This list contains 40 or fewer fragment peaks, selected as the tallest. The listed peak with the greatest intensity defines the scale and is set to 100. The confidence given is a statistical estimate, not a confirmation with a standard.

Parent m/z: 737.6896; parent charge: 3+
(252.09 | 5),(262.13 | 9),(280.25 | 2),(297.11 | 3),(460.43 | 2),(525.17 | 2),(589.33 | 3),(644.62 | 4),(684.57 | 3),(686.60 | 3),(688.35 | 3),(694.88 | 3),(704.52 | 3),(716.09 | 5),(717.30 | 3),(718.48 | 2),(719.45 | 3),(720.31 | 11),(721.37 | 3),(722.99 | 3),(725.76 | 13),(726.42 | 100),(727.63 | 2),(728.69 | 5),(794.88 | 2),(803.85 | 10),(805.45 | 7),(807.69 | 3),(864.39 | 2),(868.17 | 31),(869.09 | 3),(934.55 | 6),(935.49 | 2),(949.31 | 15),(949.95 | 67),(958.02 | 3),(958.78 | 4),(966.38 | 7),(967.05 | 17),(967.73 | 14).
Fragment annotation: 262.13 y(2), 297.11 b(2)-NH3, 688.35 y(12)^2+, 803.85 y(14)^2+, 805.45 y(7), 868.17 y(15)^2+, 934.55 y(8), 935.49 y(8) isotope, 949.31 y(16)^2+
Rank 1: QK[Carbamidomethyl]YEETQAELEASQKESR
Conf.: unlikely
Could also be: [Carbamidomethyl]-QKYEETQAELEASQKESR (unlikely)
The fragments leave the site open.

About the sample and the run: Organism of origin: Mus musculus. Sample conditions: strain: C57BL/6J; material: soleus muscle; treatment: hindlimb unloading. Peptides were generated by digestion with trypsin. The experiment used LTQ Orbitrap Elite as its mass spectrometer. MS2 resolution: low (0.5 m/z tolerance).